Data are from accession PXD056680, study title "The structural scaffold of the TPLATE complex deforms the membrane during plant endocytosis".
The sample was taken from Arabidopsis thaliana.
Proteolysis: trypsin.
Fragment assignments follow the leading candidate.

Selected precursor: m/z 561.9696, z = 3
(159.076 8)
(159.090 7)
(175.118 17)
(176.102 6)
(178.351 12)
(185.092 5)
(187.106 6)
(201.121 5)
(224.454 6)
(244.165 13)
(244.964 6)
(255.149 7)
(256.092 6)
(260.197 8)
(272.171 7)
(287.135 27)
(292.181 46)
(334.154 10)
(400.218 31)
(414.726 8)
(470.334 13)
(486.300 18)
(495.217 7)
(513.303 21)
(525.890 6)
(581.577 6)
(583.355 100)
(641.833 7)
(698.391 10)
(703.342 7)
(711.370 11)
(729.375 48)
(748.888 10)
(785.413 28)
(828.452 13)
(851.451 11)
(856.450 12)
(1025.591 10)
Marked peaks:
583.355,y5
729.375,b6
292.181,y5++
400.218,b3
785.413,y7
287.135,b2
513.303,b4
486.300,y4
175.118,y1
828.452,b7
856.450,y8
711.370,b6-H2O
159.076,b1
272.171,y2
Candidates, best first:
1) (+57.02)-TQILTDVASDPTLPR - 90%
Modifications: carbamidomethylation on the N-terminus | Monoisotopic mass: 1682.8839 Da | Share of listed intensity explained: 67% | Bonds covered: 11 of 14 | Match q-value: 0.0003 | Observed mass: 1682.887 Da | Residues the ladder does not order: T5-D6, S9-D10, T12-L13